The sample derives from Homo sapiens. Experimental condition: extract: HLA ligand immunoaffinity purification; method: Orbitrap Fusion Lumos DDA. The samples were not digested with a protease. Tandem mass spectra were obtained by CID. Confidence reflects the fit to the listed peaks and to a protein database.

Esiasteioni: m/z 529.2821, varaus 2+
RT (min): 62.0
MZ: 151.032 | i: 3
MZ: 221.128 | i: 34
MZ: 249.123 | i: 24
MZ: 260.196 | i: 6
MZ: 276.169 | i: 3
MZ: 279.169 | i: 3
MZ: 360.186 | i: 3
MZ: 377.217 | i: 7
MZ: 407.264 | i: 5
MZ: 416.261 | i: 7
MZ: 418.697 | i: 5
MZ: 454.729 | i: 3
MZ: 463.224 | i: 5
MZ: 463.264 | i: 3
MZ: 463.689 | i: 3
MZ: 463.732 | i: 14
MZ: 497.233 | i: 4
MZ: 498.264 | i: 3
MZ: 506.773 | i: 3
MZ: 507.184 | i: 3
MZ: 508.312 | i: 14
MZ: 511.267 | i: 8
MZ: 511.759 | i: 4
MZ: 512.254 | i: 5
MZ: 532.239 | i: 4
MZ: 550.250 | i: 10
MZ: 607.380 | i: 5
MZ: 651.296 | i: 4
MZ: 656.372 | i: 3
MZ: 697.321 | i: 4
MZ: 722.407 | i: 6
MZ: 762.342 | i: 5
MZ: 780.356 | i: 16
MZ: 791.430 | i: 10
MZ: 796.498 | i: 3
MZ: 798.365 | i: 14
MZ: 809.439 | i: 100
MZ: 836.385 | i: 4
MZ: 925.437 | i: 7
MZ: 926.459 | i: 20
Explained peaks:
- 260.20: y2+ +KL
- 407.26: y3+ +F
- 508.31: y4+ +T
- 607.38: y5+ +V
- 722.41: y6+ +D
- 809.44: y7+ +S
- 249.12: b2+ +TF
- 550.25: b5+ +SDV
- 651.30: b6+ +T
- 798.37: b7+ +F
- 926.46: b8+ +K
- 463.73: b8++
- 791.43: y7-H2O+
- 532.24: b5-H2O+
- 780.36: b7-H2O+
- 454.73: b8-H2O++
- 221.13: a2+
- 276.17: FK internal
- 377.22: TFK internal
Peptide: TFSDVTFKL
P(correct): 99%
Mods: none
Chemical formula: C50H76N10O15
Calculated monoisotopic mass: 1056.5492 Da
Mass error: +0.5 ppm
Bonds covered: 7 of 8
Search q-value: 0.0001
Neutral mass: 1056.550 Da
Residues whose order the peaks leave open: T1-F2